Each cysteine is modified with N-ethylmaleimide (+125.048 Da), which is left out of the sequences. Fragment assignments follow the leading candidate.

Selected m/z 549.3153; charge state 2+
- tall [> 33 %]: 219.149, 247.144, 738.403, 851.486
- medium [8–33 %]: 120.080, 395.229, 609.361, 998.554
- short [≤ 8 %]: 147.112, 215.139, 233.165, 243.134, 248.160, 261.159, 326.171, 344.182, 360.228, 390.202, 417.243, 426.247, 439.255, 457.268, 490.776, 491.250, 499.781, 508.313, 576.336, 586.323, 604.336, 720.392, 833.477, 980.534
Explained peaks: y1+ +K 147.112, y2+ +T 248.160, y3+ +F 395.229, y4+ +I 508.313, y5+ +T 609.361, y6+ +E 738.403, y7+ +L 851.486, y7++ 426.247, y8+ +F 998.554, y8++ 499.781, b2+ +VF 247.144, b3+ +L 360.228, y6-H2O+ 720.392, y7-H2O+ 833.477, y7-H2O++ 417.243, y8-H2O++ 490.776, a2+ 219.149, internal-TI 215.139, internal-FL-CO 233.165, internal-LE 243.134, internal-FL 261.159, internal-LET-H2O 326.171, internal-LET 344.182, internal-FLE 390.202, internal-LETI 457.268, internal-FLET 491.250, immonium F 120.080
Leading candidate: VFLETIFTK, firm
Monoisotopic mass: 1096.6168 Da
Intensity explained: 98%
Observed mass: 1096.616 Da

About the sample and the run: Organisms in this study: Yarrowia lipolytica and Rhodotorula toruloides. Sample conditions: strain: IFO0880; material: cells; method: label-free data-dependent acquisition, Orbitrap Fusion Lumos. The digesting enzyme was trypsin. Dissociation method: HCD.